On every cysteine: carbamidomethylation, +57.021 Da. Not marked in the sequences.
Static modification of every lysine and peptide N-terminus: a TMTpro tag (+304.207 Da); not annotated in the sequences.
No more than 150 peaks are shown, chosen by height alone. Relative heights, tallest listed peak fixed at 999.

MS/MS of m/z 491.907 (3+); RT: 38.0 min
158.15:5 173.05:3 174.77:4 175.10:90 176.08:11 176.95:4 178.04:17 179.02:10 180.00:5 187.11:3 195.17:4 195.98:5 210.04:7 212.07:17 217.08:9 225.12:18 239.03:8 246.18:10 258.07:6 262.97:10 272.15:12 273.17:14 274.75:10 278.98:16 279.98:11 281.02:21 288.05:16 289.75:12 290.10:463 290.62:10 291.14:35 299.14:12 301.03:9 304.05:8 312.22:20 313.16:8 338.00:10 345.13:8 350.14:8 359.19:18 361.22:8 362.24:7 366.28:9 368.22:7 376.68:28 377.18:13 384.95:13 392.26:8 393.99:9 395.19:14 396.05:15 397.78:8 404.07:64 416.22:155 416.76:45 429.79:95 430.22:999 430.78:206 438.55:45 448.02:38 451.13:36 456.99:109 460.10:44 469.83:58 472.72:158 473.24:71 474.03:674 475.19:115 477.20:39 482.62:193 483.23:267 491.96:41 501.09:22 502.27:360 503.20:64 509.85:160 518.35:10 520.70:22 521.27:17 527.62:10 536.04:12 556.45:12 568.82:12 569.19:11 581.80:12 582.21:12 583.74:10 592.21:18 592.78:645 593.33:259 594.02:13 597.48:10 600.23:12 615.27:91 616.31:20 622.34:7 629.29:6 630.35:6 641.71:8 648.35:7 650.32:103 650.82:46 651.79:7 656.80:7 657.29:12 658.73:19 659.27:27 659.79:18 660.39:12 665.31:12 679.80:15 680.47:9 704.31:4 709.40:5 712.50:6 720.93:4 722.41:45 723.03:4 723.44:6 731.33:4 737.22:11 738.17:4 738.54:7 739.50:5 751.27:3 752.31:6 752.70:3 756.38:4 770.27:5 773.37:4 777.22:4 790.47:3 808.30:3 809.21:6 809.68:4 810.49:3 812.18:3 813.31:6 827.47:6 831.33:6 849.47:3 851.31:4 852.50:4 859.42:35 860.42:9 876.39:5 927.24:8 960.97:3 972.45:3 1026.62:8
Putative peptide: EACGHIPDDR, probability 0.99
Modified residues: only the fixed ones
Monoisotopic mass: 1472.7003 Da
Cleavages seen: 6 of 9
Protein: Putative ATP-dependent helicase lhr (KY5_5887c, A0A291QHI9)
Residues: 673-682
Precursor neutral mass: 1472.699 Da
Order not fixed by the main ion series: A2-G4, P7-D8
Ion assignments: y1+ at 175.10; y2+ at 290.10; y6++ at 376.68; b5++ at 430.22; y4+ at 502.27; y4+ isotope at 503.20; y9++ at 520.70; b8++ at 592.78; y5+ at 615.27; y5+ isotope at 616.31; b9++ at 650.32; b4+ at 722.41; b5+ at 859.42; b5+ isotope at 860.42

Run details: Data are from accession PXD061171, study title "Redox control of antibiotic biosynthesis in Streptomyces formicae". Derived from Streptomyces formicae. Digestion enzyme: trypsin. These are CID spectra acquired on Orbitrap Eclipse. Fragment m/z values are accurate only to about 0.5.